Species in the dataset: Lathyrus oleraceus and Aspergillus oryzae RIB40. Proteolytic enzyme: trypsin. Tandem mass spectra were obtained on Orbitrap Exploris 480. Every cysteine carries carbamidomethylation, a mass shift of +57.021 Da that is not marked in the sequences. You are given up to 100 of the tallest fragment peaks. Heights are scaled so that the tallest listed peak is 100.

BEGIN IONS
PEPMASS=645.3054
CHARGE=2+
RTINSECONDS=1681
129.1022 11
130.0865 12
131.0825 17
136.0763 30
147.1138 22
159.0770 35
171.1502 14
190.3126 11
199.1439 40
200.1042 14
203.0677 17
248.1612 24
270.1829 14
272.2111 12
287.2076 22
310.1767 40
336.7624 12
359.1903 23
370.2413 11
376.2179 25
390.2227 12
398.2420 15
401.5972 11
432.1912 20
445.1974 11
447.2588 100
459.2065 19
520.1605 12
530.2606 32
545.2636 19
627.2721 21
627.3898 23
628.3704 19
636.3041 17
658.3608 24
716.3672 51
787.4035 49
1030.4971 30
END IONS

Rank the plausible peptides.
* TGTDQASVGYYK - secure

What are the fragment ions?
y(6) 716.3672; y(7) 787.4035; y(2) 310.1767; b(2) 159.0770; y(4) 530.2606; y(9) 1030.4971; immonium Y 136.0763; y(1) 147.1138; precursor-H2O++ 636.3041; a(2) 131.0825; y(1)-NH3 130.0865; y(1)-H2O 129.1022

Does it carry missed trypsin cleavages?
Zero.

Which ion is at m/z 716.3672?
m/z 716.3672 = y(6); the last 6 residues (SVGYYK), charge 1+.

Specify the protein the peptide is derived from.
DNA, SC010 (AO090010000486, Q2TWN6, Aspergillus oryzae), residues 113 to 124.

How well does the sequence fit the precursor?
The deviation from the calculated m/z of 645.3040 is +2.1 ppm.